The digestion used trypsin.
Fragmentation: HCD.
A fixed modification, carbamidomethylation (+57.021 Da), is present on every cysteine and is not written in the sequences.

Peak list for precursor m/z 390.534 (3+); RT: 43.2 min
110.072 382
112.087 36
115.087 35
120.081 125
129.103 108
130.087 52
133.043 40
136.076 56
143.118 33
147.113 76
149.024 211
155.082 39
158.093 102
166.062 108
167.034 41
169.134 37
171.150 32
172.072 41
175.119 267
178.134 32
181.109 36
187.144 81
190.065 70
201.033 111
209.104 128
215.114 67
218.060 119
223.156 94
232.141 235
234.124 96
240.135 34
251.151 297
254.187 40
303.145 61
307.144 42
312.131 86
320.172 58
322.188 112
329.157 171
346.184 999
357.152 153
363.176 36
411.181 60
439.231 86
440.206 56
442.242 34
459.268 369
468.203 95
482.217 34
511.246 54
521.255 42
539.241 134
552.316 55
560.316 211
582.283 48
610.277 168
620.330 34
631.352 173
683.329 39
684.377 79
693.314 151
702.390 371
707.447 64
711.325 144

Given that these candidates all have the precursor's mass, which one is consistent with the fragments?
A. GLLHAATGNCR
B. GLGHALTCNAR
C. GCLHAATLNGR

Chosen: C (GCLHAATLNGR).

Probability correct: 0.99
Ion assignments:
* 346.18 = y3
* 110.07 = immonium H
* 702.39 = y7
* 459.27 = y4
* 251.15 = int(LH)
* 175.12 = y1
* 232.14 = y2
* 560.32 = y5
* 631.35 = y6
* 329.16 = y3-NH3
* 610.28 = b6
* 693.31 = b7-H2O
* 711.33 = b7
* 539.24 = b5
* 209.10 = int(HA)
* 218.06 = b2
* 322.19 = int(LHA)
* 158.09 = y1-NH3
* 468.20 = b4
* 223.16 = int(LH-CO)
* 684.38 = y7-H2O
* 190.07 = a2
* 215.11 = y2-NH3
* 303.15 = a3
* 411.18 = int(CLH)
* 440.21 = a4
* 511.25 = a5
* 582.28 = a6
* 172.07 = int(NG)
* 133.04 = immonium C(cam)
* 683.33 = a7
* 181.11 = int(HA-CO)
* 112.09 = immonium R-NH3
* 482.22 = int(CLHA)
* 442.24 = y4-NH3